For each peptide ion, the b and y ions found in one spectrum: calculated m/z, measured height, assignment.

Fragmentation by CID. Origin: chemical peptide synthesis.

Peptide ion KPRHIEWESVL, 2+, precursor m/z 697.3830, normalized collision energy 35
(226.155 | 1) [b2]
(231.170 | 1) [y2]
(318.202 | 1) [y3]
(381.224 | 1) [b6 2+]
(382.256 | 1) [b3]
(447.245 | 1) [y4]
(474.264 | 2) [b7 2+]
(506.759 | 1) [y8 2+]
(519.315 | 2) [b4]
(538.785 | 21) [b8 2+]
(582.301 | 22) [b9 2+]
(631.836 | 100) [b10 2+]
(633.324 | 9) [y5]
(633.336 | 9) [y10 2+]
(761.442 | 10) [b6]
(762.367 | 3) [y6]
(875.451 | 1) [y7]
(947.521 | 5) [b7]
(1012.510 | 2) [y8]
(1076.564 | 4) [b8]
(1163.596 | 1) [b9]
(1168.611 | 3) [y9]
(1262.664 | 1) [b10]
(1265.664 | 2) [y10]

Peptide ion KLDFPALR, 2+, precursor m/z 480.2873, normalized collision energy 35
(175.119 | 6) [y1]
(228.650 | 1) [y4 2+]
(242.186 | 10) [b2]
(288.203 | 3) [y2]
(302.184 | 1) [y5 2+]
(336.689 | 1) [b6 2+]
(357.213 | 27) [b3]
(359.240 | 3) [y3]
(393.231 | 1) [b7 2+]
(416.240 | 1) [y7 2+]
(456.293 | 41) [y4]
(504.282 | 8) [b4]
(601.334 | 1) [b5]
(603.361 | 73) [y5]
(672.372 | 2) [b6]
(718.388 | 100) [y6]
(785.456 | 7) [b7]
(831.472 | 84) [y7]

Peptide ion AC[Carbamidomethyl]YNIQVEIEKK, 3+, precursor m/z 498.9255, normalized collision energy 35
(147.113 | 1) [y1]
(202.629 | 1) [y3 2+]
(232.075 | 7) [b2]
(259.171 | 1) [y4 2+]
(275.208 | 3) [y2]
(323.692 | 1) [y5 2+]
(373.226 | 1) [y6 2+]
(395.138 | 1) [b3]
(404.250 | 1) [y3]
(437.256 | 1) [y7 2+]
(493.798 | 1) [y8 2+]
(509.181 | 1) [b4]
(517.334 | 1) [y4]
(550.819 | 7) [y9 2+]
(622.265 | 2) [b5]
(632.351 | 100) [y10 2+]
(646.377 | 2) [y5]
(712.366 | 12) [y11 2+]
(745.445 | 3) [y6]
(750.324 | 1) [b6]
(849.392 | 1) [b7]
(873.504 | 1) [y7]
(978.435 | 1) [b8]
(986.588 | 1) [y8]
(1091.519 | 1) [b9]
(1100.631 | 1) [y9]
(1220.562 | 1) [b10]

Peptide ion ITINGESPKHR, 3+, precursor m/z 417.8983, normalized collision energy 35
(175.119 | 2) [y1]
(215.139 | 14) [b2]
(220.640 | 1) [y3 2+]
(269.166 | 1) [y4 2+]
(312.178 | 3) [y2]
(312.682 | 3) [y5 2+]
(328.223 | 1) [b3]
(377.204 | 4) [y6 2+]
(405.714 | 10) [y7 2+]
(440.273 | 1) [y3]
(442.266 | 1) [b4]
(462.736 | 11) [y8 2+]
(470.759 | 1) [b9 2+]
(499.287 | 5) [b5]
(519.278 | 100) [y9 2+]
(537.326 | 1) [y4]
(569.802 | 40) [y10 2+]
(624.358 | 1) [y5]
(628.330 | 1) [b6]
(753.400 | 1) [y6]
(810.422 | 1) [y7]
(940.510 | 1) [b9]

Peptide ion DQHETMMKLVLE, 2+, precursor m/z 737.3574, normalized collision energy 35
(244.093 | 2) [b2]
(261.145 | 14) [y2]
(360.213 | 4) [y3]
(381.152 | 6) [b3]
(432.240 | 1) [y7 2+]
(437.165 | 1) [b7 2+]
(473.297 | 4) [y4]
(501.213 | 5) [b8 2+]
(510.194 | 8) [b4]
(547.285 | 1) [y9 2+]
(557.755 | 21) [b9 2+]
(601.392 | 14) [y5]
(607.289 | 53) [b10 2+]
(611.242 | 9) [b5]
(615.815 | 51) [y10 2+]
(663.831 | 100) [b11 2+]
(679.844 | 18) [y11 2+]
(732.432 | 1) [y6]
(742.282 | 5) [b6]
(863.473 | 6) [y7]
(873.323 | 39) [b7]
(964.521 | 15) [y8]
(1001.418 | 11) [b8]
(1093.563 | 8) [y9]
(1114.502 | 10) [b9]
(1213.570 | 33) [b10]
(1230.622 | 8) [y10]
(1326.654 | 4) [b11]
(1358.681 | 1) [y11]

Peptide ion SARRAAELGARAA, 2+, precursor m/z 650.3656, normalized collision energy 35
(307.180 | 1) [b6 2+]
(315.178 | 20) [b3]
(317.193 | 3) [y3]
(371.701 | 3) [b7 2+]
(388.230 | 4) [y4]
(415.230 | 1) [y9 2+]
(428.243 | 7) [b8 2+]
(445.252 | 7) [y5]
(456.754 | 1) [b9 2+]
(471.279 | 12) [b4]
(492.273 | 5) [b10 2+]
(493.281 | 28) [y10 2+]
(542.316 | 3) [b5]
(558.336 | 99) [y6]
(570.323 | 100) [b11 2+]
(571.331 | 37) [y11 2+]
(605.842 | 84) [b12 2+]
(606.850 | 23) [y12 2+]
(613.353 | 21) [b6]
(687.378 | 8) [y7]
(742.395 | 44) [b7]
(758.416 | 14) [y8]
(829.453 | 54) [y9]
(855.480 | 9) [b8]
(912.501 | 3) [b9]
(983.538 | 7) [b10]
(985.554 | 41) [y10]
(1139.639 | 1) [b11]
(1141.655 | 1) [y11]

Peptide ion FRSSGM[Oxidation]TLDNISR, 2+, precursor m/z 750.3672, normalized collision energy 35
(262.151 | 2) [y2]
(304.177 | 4) [b2]
(359.198 | 1) [y6 2+]
(375.235 | 3) [y3]
(391.209 | 1) [b3]
(392.176 | 1) [b7 2+]
(478.241 | 3) [b4]
(483.240 | 1) [y8 2+]
(489.278 | 100) [y4]
(506.232 | 4) [b9 2+]
(535.262 | 2) [b5]
(555.266 | 1) [y10 2+]
(563.253 | 4) [b10 2+]
(598.782 | 2) [y11 2+]
(604.305 | 12) [y5]
(619.795 | 3) [b11 2+]
(663.311 | 3) [b12 2+]
(682.298 | 2) [b6]
(717.389 | 14) [y6]
(783.345 | 1) [b7]
(818.437 | 3) [y7]
(896.429 | 4) [b8]
(965.472 | 2) [y8]
(1011.456 | 64) [b9]
(1022.494 | 3) [y9]
(1109.526 | 3) [y10]
(1125.499 | 2) [b10]
(1196.558 | 9) [y11]
(1238.583 | 3) [b11]
(1325.615 | 4) [b12]
(1352.659 | 1) [y12]

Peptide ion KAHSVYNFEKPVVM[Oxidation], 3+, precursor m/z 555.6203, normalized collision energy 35
(166.053 | 12) [y1]
(169.103 | 1) [b3 2+]
(200.139 | 2) [b2]
(212.619 | 1) [b4 2+]
(262.153 | 3) [b5 2+]
(265.122 | 10) [y2]
(295.173 | 1) [y5 2+]
(337.198 | 4) [b3]
(343.685 | 7) [b6 2+]
(359.694 | 1) [y6 2+]
(364.190 | 1) [y3]
(400.706 | 18) [b7 2+]
(424.230 | 8) [b4]
(433.228 | 9) [y7 2+]
(461.243 | 9) [y4]
(474.240 | 34) [b8 2+]
(490.250 | 9) [y8 2+]
(523.299 | 19) [b5]
(538.762 | 18) [b9 2+]
(571.781 | 9) [y9 2+]
(589.338 | 28) [y5]
(602.809 | 4) [b10 2+]
(621.315 | 2) [y10 2+]
(651.336 | 1) [b11 2+]
(664.831 | 3) [y11 2+]
(686.362 | 15) [b6]
(700.870 | 30) [b12 2+]
(718.380 | 49) [y6]
(733.361 | 11) [y12 2+]
(750.404 | 100) [b13 2+]
(768.879 | 17) [y13 2+]
(800.405 | 11) [b7]
(865.449 | 22) [y7]
(947.473 | 4) [b8]
(979.492 | 4) [y8]
(1076.516 | 5) [b9]
(1142.555 | 1) [y9]
(1204.611 | 1) [b10]
(1241.623 | 1) [y10]
(1301.664 | 1) [b11]